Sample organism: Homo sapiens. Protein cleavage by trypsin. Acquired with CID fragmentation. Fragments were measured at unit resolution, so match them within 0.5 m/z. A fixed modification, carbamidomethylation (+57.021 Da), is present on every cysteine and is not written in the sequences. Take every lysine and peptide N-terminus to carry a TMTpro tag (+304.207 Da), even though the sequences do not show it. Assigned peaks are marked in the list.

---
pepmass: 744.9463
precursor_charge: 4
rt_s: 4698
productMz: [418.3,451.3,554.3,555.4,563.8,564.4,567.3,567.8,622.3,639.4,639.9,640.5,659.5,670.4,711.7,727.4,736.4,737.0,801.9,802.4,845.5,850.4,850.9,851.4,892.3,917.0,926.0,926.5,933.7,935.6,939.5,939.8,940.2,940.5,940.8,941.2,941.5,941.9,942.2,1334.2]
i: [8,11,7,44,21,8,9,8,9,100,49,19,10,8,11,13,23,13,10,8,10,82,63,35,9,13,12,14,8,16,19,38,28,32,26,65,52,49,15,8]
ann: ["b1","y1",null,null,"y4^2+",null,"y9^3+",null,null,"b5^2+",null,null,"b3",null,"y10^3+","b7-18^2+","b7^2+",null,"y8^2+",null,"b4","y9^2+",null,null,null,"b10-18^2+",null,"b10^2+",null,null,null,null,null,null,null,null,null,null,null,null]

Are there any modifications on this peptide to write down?
No reportable modification.

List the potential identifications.
IQLWKPPYTDENKK
Chance of being right: 99%